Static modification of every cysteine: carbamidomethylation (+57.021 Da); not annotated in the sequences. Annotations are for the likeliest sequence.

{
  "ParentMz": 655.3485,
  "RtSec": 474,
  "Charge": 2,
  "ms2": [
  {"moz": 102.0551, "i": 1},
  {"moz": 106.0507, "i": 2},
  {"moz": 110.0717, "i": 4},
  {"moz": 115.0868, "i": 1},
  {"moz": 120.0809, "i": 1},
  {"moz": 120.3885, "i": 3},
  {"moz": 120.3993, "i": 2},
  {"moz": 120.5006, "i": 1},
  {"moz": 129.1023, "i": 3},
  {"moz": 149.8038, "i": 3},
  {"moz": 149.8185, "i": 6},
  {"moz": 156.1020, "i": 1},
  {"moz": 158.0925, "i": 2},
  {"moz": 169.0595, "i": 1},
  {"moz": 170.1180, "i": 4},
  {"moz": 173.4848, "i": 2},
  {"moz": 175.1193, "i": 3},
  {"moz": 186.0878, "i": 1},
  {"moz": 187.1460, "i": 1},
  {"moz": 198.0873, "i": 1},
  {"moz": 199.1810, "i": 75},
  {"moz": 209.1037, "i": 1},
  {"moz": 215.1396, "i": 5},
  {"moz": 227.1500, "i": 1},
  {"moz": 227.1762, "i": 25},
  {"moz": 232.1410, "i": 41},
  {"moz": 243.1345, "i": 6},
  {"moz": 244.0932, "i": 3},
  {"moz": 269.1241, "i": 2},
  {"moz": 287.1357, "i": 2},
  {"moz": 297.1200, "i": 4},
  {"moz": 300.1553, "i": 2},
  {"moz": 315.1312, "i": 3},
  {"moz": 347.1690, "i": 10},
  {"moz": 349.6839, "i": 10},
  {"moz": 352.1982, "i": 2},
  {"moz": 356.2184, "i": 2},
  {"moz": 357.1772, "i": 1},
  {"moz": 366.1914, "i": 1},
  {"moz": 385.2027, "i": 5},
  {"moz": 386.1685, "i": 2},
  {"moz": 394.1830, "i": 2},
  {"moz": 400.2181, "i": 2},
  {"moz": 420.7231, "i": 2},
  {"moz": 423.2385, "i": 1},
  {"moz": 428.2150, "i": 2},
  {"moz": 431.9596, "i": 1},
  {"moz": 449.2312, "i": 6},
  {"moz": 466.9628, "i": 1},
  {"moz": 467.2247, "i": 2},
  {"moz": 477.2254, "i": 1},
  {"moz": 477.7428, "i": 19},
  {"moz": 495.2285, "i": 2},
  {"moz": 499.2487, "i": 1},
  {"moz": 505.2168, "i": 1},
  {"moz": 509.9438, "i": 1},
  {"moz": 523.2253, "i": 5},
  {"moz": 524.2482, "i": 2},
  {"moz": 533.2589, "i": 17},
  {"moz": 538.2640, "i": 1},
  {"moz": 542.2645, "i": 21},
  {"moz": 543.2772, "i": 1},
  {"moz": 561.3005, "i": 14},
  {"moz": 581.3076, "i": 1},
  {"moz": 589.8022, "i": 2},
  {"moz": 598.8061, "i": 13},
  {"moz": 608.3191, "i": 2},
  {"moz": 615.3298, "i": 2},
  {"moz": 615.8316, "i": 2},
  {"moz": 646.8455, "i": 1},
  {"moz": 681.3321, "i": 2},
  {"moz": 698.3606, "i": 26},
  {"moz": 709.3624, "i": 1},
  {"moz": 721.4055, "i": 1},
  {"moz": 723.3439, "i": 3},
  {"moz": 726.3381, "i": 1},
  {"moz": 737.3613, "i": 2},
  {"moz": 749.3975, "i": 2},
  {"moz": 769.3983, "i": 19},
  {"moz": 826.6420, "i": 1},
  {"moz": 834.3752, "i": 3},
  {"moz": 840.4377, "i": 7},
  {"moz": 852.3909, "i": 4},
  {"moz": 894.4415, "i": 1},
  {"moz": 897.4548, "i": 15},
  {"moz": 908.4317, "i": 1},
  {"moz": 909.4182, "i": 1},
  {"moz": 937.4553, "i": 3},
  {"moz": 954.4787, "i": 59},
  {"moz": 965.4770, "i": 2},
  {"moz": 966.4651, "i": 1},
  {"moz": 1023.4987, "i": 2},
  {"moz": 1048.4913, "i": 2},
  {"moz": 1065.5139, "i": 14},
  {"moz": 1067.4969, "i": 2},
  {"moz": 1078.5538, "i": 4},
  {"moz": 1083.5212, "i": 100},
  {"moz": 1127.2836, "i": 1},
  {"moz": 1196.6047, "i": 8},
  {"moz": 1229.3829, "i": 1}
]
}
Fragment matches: 175.1193 y1, 232.1410 y2, 347.1690 y3, 561.3005 y4, 698.3606 y5, 769.3983 y6, 385.2027 y6^2, 840.4377 y7, 420.7231 y7^2, 897.4548 y8, 449.2312 y8^2, 954.4787 y9, 477.7428 y9^2, 1083.5212 y10, 542.2645 y10^2, 1196.6047 y11, 598.8061 y11^2, 227.1762 b2, 356.2184 b3, 749.3975 b8, 1078.5538 b10, 158.0925 y1-NH3, 681.3321 y5-NH3, 937.4553 y9-NH3, 1065.5139 y10-H2O, 533.2589 y10-H2O^2, 589.8022 y11-H2O^2, 199.1810 a2, 721.4055 a8, 186.0878 internal GGA, 209.1037 internal AH, 215.1396 internal IE-CO, 243.1345 internal IE, 244.0932 internal EGG, 300.1553 internal IEG, 315.1312 internal EGGA, 352.1982 internal HK[hydroxyisobutyryl], 357.1772 internal IEGG, 423.2385 internal AHK[hydroxyisobutyryl], 467.2247 internal HK[hydroxyisobutyryl]D, 524.2482 internal HK[hydroxyisobutyryl]DG, 538.2640 internal AHK[hydroxyisobutyryl]D, 102.0551 immonium E, 110.0717 immonium H
Peptide call: IIEGGAAHK[hydroxyisobutyryl]DGR
Match confidence: high
Lower-ranked matches: nothing close
Theoretical neutral mass: 1308.6786 Da
Share of listed intensity explained: 83%
Cleavages seen: 11 of 11

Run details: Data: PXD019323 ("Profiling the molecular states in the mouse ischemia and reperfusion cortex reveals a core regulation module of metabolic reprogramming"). The sample is from Mus musculus. Proteins were subjected to digestion with trypsin. MS/MS on Q Exactive Plus, fragmentation by HCD.